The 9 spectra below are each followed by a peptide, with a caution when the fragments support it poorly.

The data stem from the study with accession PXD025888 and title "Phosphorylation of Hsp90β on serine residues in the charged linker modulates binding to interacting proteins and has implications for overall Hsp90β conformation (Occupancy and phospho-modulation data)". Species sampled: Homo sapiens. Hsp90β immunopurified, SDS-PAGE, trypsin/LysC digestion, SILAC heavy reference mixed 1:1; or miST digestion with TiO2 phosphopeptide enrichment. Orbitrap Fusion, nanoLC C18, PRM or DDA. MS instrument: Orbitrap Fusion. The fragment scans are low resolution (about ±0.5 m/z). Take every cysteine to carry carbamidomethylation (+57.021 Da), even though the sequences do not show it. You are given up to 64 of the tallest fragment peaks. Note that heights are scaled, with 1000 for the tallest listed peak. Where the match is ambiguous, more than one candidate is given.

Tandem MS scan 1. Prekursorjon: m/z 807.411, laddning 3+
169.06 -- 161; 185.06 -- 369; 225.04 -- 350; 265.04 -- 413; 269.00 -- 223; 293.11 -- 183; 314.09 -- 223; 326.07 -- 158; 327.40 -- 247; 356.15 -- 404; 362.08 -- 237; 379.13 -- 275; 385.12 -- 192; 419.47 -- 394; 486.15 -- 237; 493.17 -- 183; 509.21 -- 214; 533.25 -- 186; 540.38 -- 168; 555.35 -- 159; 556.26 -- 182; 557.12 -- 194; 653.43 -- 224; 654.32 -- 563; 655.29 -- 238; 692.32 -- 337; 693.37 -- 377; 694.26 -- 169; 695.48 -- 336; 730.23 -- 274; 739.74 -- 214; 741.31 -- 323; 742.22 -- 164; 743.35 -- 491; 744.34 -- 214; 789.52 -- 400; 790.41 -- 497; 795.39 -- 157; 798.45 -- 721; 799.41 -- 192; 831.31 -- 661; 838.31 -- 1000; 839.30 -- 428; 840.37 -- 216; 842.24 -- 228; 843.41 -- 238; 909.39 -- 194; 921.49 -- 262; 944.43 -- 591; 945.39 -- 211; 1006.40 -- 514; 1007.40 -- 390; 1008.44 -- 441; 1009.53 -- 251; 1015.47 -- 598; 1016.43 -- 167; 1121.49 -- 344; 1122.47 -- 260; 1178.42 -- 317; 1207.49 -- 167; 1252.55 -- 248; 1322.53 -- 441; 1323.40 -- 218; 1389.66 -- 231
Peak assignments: no ion series assigned
Top candidate: no reliable match
Neutral mass: 2419.211 Da

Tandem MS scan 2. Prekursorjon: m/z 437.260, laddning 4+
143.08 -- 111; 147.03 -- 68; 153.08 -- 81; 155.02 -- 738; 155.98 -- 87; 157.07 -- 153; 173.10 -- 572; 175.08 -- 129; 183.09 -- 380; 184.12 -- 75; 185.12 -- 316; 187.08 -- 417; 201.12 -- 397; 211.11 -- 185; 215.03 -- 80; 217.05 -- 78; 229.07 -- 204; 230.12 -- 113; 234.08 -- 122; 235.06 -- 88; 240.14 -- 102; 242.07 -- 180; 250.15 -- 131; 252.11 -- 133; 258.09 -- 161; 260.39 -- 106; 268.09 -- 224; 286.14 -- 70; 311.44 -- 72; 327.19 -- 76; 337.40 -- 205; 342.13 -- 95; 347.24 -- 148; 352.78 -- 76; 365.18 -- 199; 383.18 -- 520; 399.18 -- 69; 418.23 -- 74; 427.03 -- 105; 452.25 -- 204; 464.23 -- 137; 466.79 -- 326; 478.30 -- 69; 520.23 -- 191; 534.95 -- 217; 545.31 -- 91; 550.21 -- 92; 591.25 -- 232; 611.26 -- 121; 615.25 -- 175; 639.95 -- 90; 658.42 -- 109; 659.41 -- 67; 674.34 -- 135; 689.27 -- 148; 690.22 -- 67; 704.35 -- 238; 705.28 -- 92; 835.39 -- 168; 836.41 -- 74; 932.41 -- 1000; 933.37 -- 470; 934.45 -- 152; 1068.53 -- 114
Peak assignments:
- 173.10: a2
- 183.09: b2-H2O
- 185.12: y1
- 201.12: b2
- 268.09: y2-H2O
- 286.14: y2
- 311.44: y8(3+)
- 327.19: a4
- 352.78: y6(2+)
- 365.18: y3-H2O
- 383.18: y3
- 418.23: y7(2+)
- 427.03: y11(3+)
- 466.79: y8(2+)
- 520.23: y4
- 534.95: y9(2+)
- 591.25: y5
- 639.95: y11(2+)
- 704.35: y6
- 705.28: y6+i
- 835.39: y7
- 836.41: y7+i
- 932.41: y8
- 933.37: y8+i
- 1068.53: y9
Top candidate: LSPGIPLK(+8)PMLAHPTR(+10)
How sure: confident, 99%
Monoisotopic mass: 1745.0141 Da | Protein: DNA ligase 1 (LIG1, P18858) | Organism: Homo sapiens | Neutral mass: 1745.011 Da

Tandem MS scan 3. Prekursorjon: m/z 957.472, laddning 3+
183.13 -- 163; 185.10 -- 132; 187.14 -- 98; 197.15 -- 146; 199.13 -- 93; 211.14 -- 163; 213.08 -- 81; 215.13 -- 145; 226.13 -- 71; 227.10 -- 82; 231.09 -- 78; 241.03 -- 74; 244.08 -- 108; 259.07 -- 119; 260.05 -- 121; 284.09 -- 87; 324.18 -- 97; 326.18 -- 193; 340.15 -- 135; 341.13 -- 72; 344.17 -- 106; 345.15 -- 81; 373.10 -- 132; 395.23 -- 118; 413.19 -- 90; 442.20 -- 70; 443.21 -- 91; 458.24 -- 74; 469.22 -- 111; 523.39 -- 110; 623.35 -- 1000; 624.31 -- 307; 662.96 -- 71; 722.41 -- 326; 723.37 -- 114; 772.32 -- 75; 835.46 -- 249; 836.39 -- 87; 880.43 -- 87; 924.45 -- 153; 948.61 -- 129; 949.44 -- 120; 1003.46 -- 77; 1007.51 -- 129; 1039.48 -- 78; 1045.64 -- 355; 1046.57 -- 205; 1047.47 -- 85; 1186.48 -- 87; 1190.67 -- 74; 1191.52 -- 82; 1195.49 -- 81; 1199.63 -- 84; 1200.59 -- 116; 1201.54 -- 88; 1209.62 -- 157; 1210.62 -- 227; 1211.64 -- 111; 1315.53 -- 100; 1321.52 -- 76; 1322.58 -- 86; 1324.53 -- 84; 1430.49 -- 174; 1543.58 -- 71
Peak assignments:
- 187.14: a2
- 197.15: b2-H2O
- 215.13: b2
- 284.09: y2
- 326.18: b3-H2O
- 344.17: b3
- 395.23: y3-H2O
- 413.19: y3
- 443.21: b4
- 469.22: b8(2+)
- 523.39: y9(2+)
- 623.35: y5
- 624.31: y5+i
- 662.96: b11(2+)
- 722.41: y6
- 723.37: y6+i
- 835.46: y7
- 836.39: y7+i
- 948.61: y8
- 1045.64: y9
- 1046.57: y9+i
- 1195.49: b10
- 1324.53: b11
Top candidate: LTEVQDDK(+8)EEEEEENPLLVPLEEK(+8)
How sure: confident, 99%
Monoisotopic mass: 2869.3939 Da | Protein: pre-rRNA 2'-O-ribose RNA methyltransferase FTSJ3 (FTSJ3, Q8IY81) | Organism: Homo sapiens | Neutral mass: 2869.394 Da

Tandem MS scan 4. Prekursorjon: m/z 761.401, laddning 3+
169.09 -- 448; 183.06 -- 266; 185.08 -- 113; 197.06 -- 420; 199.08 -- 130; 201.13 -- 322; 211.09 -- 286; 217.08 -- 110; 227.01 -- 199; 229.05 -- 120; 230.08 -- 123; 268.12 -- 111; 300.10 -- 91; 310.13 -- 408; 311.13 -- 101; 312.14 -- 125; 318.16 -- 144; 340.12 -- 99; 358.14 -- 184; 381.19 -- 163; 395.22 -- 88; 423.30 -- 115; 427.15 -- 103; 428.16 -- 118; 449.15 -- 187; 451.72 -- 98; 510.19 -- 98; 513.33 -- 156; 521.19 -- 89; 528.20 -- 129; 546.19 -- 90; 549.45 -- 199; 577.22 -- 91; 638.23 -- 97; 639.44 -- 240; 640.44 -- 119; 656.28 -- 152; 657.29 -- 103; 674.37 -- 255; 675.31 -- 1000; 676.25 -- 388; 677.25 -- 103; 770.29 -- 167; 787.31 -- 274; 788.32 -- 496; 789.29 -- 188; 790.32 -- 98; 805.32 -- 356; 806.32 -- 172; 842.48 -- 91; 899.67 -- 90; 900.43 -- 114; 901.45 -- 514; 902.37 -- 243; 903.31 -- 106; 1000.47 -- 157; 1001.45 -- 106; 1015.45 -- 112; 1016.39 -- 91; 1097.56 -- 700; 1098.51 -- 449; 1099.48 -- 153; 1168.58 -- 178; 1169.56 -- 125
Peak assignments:
- 201.13: a2
- 211.09: b2-H2O
- 229.05: b2
- 300.10: y2-H2O
- 312.14: b3-H2O
- 318.16: y2
- 427.15: b4-H2O
- 449.15: y3
- 528.20: b5-H2O
- 546.19: b5
- 656.28: b6-H2O
- 674.37: b6
- 675.31: y5
- 676.25: y5+i
- 787.31: b7-H2O
- 788.32: y6
- 789.29: y6+i
- 805.32: b7
- 806.32: b7+i
- 901.45: y7
- 1000.47: y8
- 1001.45: y8+i
- 1015.45: b9
- 1016.39: b9+i
- 1097.56: y9
- 1098.51: y9+i
- 1168.58: y10
- 1169.56: y10+i
Top candidate: EVTDTQMPLVAPVILPEMYK(+8)
How sure: confident, 99%
Monoisotopic mass: 2281.1829 Da | Protein: Importin-9 (IPO9, Q96P70) | Organism: Homo sapiens | Neutral mass: 2281.181 Da

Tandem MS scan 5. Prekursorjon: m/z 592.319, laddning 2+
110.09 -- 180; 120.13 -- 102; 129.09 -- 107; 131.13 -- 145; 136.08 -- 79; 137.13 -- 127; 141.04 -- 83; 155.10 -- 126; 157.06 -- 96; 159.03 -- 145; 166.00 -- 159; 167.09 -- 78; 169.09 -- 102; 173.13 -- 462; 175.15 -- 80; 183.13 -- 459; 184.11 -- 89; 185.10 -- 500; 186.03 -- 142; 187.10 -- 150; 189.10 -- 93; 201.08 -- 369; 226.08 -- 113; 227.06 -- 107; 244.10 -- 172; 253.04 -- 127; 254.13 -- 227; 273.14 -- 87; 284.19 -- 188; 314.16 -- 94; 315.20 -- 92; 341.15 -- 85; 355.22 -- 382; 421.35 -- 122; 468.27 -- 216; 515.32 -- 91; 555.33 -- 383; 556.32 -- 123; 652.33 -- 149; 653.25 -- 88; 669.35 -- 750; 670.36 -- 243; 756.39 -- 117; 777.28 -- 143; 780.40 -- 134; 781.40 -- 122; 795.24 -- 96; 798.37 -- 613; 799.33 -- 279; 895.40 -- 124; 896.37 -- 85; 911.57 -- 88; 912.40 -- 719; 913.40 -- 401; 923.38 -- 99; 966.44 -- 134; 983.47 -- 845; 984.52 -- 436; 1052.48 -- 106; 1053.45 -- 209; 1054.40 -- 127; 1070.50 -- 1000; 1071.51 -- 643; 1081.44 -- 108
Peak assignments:
- 173.13: a2
- 183.13: b2-H2O
- 185.10: y1
- 201.08: b2
- 244.10: a3
- 254.13: b3-H2O
- 284.19: y2
- 355.22: y3
- 468.27: y4
- 515.32: b5
- 555.33: y5
- 556.32: y5+i
- 652.33: y6-NH3
- 669.35: y6
- 670.36: y6+i
- 780.40: y7-H2O
- 798.37: y7
- 799.33: y7+i
- 895.40: y8-NH3
- 896.37: y8-NH3+i
- 912.40: y8
- 913.40: y8+i
- 966.44: y9-NH3
- 983.47: y9
- 984.52: y9+i
- 1052.48: y10-H2O
- 1053.45: y10-NH3
- 1054.40: y10-NH3+i
- 1070.50: y10
- 1071.51: y10+i
Top candidate: ISANENSLAVR(+10)
How sure: confident, 99%
Monoisotopic mass: 1182.6232 Da | Protein: LIM domain and actin-binding protein 1 (LIMA1, Q9UHB6) | Organism: Homo sapiens | Neutral mass: 1182.623 Da

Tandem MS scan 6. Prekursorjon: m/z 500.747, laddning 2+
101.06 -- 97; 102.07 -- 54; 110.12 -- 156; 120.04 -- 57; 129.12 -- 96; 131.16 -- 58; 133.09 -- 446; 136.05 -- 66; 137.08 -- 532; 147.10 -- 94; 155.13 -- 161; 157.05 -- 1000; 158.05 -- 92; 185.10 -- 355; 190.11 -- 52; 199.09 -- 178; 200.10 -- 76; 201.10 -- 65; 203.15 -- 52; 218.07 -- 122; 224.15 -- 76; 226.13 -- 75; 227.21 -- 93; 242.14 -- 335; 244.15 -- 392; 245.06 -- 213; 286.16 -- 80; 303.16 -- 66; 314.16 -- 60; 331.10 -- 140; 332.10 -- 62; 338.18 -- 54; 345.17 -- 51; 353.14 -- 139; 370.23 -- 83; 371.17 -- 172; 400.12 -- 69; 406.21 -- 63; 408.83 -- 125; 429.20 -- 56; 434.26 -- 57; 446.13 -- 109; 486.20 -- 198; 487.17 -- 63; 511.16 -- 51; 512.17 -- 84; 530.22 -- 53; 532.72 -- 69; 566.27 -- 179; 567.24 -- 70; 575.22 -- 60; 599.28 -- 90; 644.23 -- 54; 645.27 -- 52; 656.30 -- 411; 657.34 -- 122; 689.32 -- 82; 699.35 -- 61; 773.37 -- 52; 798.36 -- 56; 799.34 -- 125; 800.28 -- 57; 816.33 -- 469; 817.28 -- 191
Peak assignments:
- 137.08: y1-H2O
- 155.13: y1
- 157.05: a2
- 185.10: b2
- 224.15: y2-H2O
- 242.14: y2
- 345.17: b3
- 353.14: y3-H2O
- 371.17: y3
- 408.83: y7(2+)
- 486.20: y4
- 487.17: y4+i
- 599.28: y5
- 656.30: y6
- 657.34: y6+i
- 798.36: y7-H2O
- 799.34: y7-NH3
- 800.28: y7-NH3+i
- 816.33: y7
- 817.28: y7+i
Top candidate: ALCGLDESK(+8)
How sure: confident, 99%
Monoisotopic mass: 999.4786 Da | Protein: Lon protease homolog, mitochondrial (LONP1, P36776) | Organism: Homo sapiens | Neutral mass: 999.479 Da

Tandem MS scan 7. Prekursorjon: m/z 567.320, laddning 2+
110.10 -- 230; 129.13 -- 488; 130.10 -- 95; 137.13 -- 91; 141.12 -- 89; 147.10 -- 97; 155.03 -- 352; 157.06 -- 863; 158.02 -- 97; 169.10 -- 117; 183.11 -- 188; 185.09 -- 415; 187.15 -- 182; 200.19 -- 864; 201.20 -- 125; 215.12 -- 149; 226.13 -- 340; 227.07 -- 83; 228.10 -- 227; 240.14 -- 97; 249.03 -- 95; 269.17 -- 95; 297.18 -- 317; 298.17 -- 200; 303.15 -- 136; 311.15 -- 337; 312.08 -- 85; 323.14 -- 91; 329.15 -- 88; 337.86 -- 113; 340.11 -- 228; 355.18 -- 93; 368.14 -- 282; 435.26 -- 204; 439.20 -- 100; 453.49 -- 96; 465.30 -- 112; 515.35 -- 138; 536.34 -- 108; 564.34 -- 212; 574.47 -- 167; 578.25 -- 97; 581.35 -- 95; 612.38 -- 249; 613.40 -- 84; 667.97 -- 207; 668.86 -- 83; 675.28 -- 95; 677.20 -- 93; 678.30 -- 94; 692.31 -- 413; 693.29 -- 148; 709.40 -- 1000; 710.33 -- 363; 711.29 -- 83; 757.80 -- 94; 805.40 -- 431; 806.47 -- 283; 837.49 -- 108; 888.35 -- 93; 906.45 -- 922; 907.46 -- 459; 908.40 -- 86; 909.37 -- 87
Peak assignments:
- 110.10: immonium H
- 185.09: y1
- 200.19: a2
- 228.10: b2
- 298.17: y2
- 311.15: b3-H2O
- 329.15: b3
- 435.26: y3
- 564.34: y4
- 675.28: y5-NH3
- 692.31: y5
- 693.29: y5+i
- 805.40: y6
- 806.47: y6+i
- 906.45: y7
- 907.46: y7+i
Top candidate: NLTLQEHLR(+10)
How sure: confident, 99%
Monoisotopic mass: 1132.6228 Da | Protein: Centrosomal protein of 85 kDa (CEP85, Q6P2H3) | Organism: Homo sapiens | Neutral mass: 1132.625 Da

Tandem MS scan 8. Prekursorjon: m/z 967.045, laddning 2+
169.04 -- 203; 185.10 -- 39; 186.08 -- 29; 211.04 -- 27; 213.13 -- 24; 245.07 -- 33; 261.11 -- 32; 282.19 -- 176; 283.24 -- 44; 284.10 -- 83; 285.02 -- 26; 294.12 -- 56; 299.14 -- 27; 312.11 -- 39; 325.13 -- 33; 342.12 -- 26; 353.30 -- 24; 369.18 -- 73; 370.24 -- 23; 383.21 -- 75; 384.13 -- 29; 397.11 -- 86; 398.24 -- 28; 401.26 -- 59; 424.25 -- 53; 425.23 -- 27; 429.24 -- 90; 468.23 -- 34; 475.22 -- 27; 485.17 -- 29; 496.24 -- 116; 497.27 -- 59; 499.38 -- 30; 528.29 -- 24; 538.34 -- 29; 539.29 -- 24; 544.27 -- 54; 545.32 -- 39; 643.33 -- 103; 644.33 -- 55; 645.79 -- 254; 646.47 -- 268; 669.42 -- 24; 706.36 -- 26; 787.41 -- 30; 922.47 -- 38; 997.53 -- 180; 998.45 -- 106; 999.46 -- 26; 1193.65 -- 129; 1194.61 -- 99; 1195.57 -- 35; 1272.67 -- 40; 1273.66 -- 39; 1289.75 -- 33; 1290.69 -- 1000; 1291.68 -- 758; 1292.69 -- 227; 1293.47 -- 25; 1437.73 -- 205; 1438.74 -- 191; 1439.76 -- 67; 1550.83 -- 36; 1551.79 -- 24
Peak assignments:
- 185.10: y1
- 284.10: a3
- 294.12: b3-H2O
- 312.11: b3
- 369.18: y3
- 370.24: y3+i
- 383.21: b4
- 496.24: b5
- 499.38: y9(2+)
- 539.29: y5
- 643.33: b6
- 644.33: b6+i
- 645.79: y12(2+)
- 787.41: y7
- 997.53: y9
- 998.45: y9+i
- 1193.65: y11
- 1194.61: y11+i
- 1272.67: y12-H2O
- 1290.69: y12
- 1291.68: y12+i
- 1437.73: y13
- 1438.74: y13+i
- 1550.83: y14
- 1551.79: y14+i
Top candidate: VDPALFPPVPLFTAVPSR(+10)
How sure: confident, 99%
Monoisotopic mass: 1932.0748 Da | Protein: Mannosyl-oligosaccharide glucosidase (MOGS, Q13724) | Organism: Homo sapiens | Neutral mass: 1932.075 Da

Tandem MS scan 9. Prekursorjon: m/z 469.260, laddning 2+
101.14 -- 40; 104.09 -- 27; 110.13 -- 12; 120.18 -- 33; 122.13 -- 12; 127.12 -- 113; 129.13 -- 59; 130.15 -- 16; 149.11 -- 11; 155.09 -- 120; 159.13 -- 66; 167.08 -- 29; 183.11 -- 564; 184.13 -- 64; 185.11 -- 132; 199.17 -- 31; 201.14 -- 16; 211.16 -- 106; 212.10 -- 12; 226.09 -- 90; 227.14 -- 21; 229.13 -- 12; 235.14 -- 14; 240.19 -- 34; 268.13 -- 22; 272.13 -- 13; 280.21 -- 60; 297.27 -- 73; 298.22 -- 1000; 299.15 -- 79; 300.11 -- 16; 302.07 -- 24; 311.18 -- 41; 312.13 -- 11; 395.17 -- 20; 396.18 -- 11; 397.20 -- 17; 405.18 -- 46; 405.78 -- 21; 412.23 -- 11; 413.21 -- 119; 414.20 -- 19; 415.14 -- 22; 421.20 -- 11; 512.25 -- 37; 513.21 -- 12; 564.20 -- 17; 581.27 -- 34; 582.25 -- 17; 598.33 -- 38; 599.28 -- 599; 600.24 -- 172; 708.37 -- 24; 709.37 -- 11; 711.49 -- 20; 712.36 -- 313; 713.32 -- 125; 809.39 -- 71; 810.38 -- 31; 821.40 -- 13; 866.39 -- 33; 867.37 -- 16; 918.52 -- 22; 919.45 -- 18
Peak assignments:
- 101.14: a2
- 129.13: b2
- 159.13: immonium W
- 167.08: y1-H2O
- 185.11: y1
- 226.09: b3
- 280.21: y2-H2O
- 298.22: y2
- 311.18: a4
- 405.18: y6(2+)
- 413.21: y3
- 414.20: y3+i
- 581.27: y4-H2O
- 599.28: y4
- 600.24: y4+i
- 712.36: y5
- 713.32: y5+i
- 809.39: y6
- 810.38: y6+i
- 866.39: y7
- 867.37: y7+i
Top candidate: AGPIWDLR(+10)
How sure: confident, 99%
Monoisotopic mass: 936.5057 Da | Neutral mass: 936.505 Da